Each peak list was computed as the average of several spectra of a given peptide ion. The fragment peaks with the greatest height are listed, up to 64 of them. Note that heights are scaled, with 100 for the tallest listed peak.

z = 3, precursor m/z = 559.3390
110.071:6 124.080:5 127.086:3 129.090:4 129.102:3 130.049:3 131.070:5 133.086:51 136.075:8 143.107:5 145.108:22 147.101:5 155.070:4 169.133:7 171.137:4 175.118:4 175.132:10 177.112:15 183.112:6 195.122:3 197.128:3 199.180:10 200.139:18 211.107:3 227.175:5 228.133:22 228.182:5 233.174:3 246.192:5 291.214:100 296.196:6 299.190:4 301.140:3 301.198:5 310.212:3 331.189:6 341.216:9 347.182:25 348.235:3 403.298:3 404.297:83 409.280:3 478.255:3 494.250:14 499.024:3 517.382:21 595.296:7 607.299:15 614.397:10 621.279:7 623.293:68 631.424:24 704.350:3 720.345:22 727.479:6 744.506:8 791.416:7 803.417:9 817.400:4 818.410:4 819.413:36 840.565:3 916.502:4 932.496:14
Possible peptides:
1) (itraq4)-W(ox)FEPVLLNLLK(itraq4) [confident]
PTMs: an iTRAQ 4-plex tag on the N-terminus, oxidation on W1 and an iTRAQ 4-plex tag on K11
Theoretical neutral mass: 1674.9952 Da
Share of listed intensity explained: 69%
Marked peaks: 145.108: tag ion, 169.133: int PV-CO, 197.128: int PV, 199.180: int LL-CO, 200.139: int LN-CO, 227.175: int LL, 228.133: int LN, 291.214: y1, 310.212: int PVL, 341.216: int LLN, 347.182: b1, 404.297: y2, 494.250: b2, 517.382: y3, 595.296: a3, 614.397: y4-NH3, 623.293: b3, 631.424: y4, 720.345: b4, 727.479: y5-NH3, 744.506: y5, 791.416: a5, 819.413: b5, 840.565: y6-NH3, 932.496: b6

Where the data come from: Sample origin: Plasmodium falciparum. Fragmentation was done with HCD.